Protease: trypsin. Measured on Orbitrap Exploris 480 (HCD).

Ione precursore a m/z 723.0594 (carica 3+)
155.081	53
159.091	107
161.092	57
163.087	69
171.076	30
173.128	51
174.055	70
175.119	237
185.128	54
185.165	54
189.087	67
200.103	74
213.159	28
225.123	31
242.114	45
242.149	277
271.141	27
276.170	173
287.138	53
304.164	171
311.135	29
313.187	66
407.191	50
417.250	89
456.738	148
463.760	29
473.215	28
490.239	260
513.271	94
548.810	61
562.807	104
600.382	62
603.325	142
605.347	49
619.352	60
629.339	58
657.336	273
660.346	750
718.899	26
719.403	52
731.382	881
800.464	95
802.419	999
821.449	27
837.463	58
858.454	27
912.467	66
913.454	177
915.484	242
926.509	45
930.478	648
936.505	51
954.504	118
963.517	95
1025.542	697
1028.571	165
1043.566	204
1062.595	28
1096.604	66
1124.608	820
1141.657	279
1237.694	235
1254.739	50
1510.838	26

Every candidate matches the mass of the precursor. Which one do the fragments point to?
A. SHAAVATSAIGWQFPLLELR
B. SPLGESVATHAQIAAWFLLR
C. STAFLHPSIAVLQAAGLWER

Option C, STAFLHPSIAVLQAAGLWER.

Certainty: 0.99
What each peak is: y7 (802.419), y6 (731.382), b11 (1124.608), y5 (660.346), b10 (1025.542), y8 (930.478), LQ internal (242.149), b6 (657.336), y3 (490.239), y1 (175.119), b12 (1237.694), y9 (1043.566), y8-NH3 (913.454), y2 (304.164), y8-H2O++ (456.738), y4 (603.325), b9 (954.504), immonium W (159.091), b11++ (562.807), b10++ (513.271), QA internal (200.103), b2 (189.087), LQA internal (313.187), y8-H2O (912.467), b12++ (619.352), a6 (629.339), a2 (161.092), IA internal (185.128), VL-CO internal (185.165), y2-NH3 (287.138), b4 (407.191), a9 (926.509), b3-H2O (242.114), b2-H2O (171.076), y3-NH3 (473.215), VL internal (213.159), QAA internal (271.141), b14++ (718.899), y14 (1510.838)